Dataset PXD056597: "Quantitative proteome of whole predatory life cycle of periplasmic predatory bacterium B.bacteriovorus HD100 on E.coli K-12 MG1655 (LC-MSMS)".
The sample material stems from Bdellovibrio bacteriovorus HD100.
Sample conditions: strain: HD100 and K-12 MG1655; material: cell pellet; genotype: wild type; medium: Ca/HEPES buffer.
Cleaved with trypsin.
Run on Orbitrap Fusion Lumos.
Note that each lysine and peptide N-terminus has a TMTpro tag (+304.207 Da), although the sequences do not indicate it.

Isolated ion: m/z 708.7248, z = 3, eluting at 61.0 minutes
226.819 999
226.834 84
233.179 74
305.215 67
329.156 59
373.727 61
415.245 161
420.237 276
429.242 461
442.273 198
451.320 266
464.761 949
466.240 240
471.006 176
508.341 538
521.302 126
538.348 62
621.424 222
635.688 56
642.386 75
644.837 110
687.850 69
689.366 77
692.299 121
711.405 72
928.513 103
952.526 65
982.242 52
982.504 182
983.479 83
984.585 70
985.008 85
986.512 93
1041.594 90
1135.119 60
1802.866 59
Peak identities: 451.320 -> y1 +K; 508.341 -> y2 +G; 621.424 -> y3 +I; 952.526 -> y6 +DSE; 442.273 -> b1 +H; 642.386 -> b3 +IS; 429.242 -> b5(2+) +SQ; 928.513 -> b6 +A; 464.761 -> b6(2+); 1041.594 -> b7 +L; 521.302 -> b7(2+); 687.850 -> b10(2+) +MDS; 689.366 -> y10-H2O(2+); 711.405 -> b4-H2O; 420.237 -> b5-H2O(2+); 305.215 -> intact tag
Putative peptide: HISSQALMDSEIGK
Posterior probability: 99%
Formula: C79[13C]14H156N20[15N]4O29S
Precursor error: -0.8 ppm
Intensity explained: 56%
Bonds covered: 10 of 13
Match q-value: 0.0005
Measured neutral mass: 2123.153 Da
Order taken from the database: I2-S3, S4-Q5, D9-S10